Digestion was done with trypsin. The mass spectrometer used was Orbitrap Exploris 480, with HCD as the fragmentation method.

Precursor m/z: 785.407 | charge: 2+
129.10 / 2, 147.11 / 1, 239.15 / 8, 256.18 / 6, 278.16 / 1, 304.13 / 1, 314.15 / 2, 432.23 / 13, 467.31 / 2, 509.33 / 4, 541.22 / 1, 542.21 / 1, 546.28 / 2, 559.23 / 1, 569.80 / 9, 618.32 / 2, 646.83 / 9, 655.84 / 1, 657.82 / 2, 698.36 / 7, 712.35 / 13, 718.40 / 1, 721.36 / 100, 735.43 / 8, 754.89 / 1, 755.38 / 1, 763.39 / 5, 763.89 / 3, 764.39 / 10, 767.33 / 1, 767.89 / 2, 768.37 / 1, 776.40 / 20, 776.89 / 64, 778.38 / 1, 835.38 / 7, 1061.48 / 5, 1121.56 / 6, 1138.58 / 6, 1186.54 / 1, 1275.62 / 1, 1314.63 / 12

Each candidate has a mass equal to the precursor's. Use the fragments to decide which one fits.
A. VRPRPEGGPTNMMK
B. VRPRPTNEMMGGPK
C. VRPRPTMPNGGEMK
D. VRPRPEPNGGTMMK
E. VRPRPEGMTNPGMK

It is E, VRPRPEGMTNPGMK.

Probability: 99%
Interpreted peaks: 129.10 -> y1-H2O+, 147.11 -> y1+, 239.15 -> b2-NH3+, 256.18 -> b2+, 278.16 -> y2+, 432.23 -> y4+, 509.33 -> b4+, 546.28 -> y5+, 569.80 -> b10++, 618.32 -> b11++, 646.83 -> b12++, 657.82 -> y12++, 712.35 -> b13++, 718.40 -> b6-NH3+, 735.43 -> b6+, 776.40 -> parent-H2O++, 776.89 -> parent-NH3++, 835.38 -> y8+, 1061.48 -> y10+, 1121.56 -> b10-NH3+, 1138.58 -> b10+, 1275.62 -> b12-NH3+, 1314.63 -> y12+